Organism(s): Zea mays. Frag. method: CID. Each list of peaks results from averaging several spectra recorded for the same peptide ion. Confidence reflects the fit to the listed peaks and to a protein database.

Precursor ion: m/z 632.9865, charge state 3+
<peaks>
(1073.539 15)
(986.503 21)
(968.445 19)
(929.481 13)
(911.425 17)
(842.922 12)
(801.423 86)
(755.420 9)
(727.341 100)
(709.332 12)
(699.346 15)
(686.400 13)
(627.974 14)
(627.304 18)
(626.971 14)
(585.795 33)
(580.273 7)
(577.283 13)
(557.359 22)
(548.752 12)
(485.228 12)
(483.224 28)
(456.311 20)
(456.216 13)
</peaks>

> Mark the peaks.
  456.311 y4
  557.359 y5 +T
  686.400 y6 +E
  801.423 y7 +N[Deamidated]
  929.481 y8 +Q
  986.503 y9 +G
  1073.539 y10 +S
  585.795 y11^2+ +P
  842.922 y15^2+
  483.224 b4
  580.273 b5 +P
  727.341 b6 +F
  911.425 b8 +PS
  456.216 b8^2+
  968.445 b9 +G
  548.752 b10^2+ +Q
  577.283 y11-NH3^2+
  699.346 y13-NH3^2+
  709.332 b6-H2O
  626.971 precursor-H2O^3+
  627.304 precursor-NH3^3+

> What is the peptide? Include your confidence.
1. DPNRPFPSGQN[Deamidated]ETPLVK, probability 98%

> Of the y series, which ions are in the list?
y4, y5, y6, y7, y8, y9, y10, y11 and y15.